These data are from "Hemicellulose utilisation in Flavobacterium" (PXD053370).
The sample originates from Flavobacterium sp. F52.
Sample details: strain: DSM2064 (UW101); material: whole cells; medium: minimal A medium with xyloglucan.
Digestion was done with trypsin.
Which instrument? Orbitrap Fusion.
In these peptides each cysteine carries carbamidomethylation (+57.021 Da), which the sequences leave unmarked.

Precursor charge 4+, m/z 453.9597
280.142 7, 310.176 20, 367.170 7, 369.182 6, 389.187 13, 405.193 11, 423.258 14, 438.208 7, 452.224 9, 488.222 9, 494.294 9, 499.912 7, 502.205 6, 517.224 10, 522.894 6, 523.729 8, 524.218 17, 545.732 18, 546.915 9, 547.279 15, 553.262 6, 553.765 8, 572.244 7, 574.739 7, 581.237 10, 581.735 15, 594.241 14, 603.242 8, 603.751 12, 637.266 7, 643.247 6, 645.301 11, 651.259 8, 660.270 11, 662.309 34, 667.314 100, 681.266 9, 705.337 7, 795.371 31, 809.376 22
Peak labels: 310.176 = y2, 423.258 = y3, 494.294 = y4, 367.170 = b8++, 488.222 = b10++, 545.732 = b11++, 603.242 = b12++, 660.270 = b13++, 594.241 = b12-H2O++, 651.259 = b13-H2O++
Likeliest peptide: GTASHAAHQNDDNALYK
Certainty: high, 90%
Elemental formula: C75H113N25O28
Precursor error: -5.0 ppm
Cleavages seen: 7 of 16
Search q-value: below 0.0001
Stretches of unproven order: G1-H8, Q9-N10, Y16-K17